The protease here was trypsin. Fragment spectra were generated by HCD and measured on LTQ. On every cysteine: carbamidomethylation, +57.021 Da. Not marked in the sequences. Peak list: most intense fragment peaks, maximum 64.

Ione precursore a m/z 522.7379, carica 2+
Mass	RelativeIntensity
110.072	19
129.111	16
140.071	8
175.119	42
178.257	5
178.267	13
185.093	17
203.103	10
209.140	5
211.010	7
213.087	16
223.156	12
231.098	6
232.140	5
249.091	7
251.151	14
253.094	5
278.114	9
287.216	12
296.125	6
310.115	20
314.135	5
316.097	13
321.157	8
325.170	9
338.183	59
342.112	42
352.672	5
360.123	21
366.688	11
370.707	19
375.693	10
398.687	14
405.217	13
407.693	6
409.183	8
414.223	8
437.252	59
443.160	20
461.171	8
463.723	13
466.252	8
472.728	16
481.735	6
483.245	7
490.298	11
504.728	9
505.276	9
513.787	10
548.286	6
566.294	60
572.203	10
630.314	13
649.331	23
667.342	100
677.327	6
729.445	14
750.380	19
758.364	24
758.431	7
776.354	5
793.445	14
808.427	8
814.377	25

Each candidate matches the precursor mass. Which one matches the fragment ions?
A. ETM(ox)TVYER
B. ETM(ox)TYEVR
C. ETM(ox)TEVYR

Select C (ETM(ox)TEVYR). Looking at matched b and y ions, we get 6 for A, 6 for B and 8 for C.

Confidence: 0.99
Peak labels: 175.12: y1, 203.10: a2, 213.09: b2-18, 231.10: b2, 249.09: int TM(ox), 314.14: b3-64, 321.16: y2-17, 325.17: y5-18^2+, 338.18: y2, 360.12: b3-18, 375.69: y6-64^2+, 398.69: y6-18^2+, 407.69: y6^2+, 437.25: y3, 461.17: b4-18, 548.29: y4-18, 566.29: y4, 649.33: y5-18, 667.34: y5, 750.38: y6-64, 814.38: y6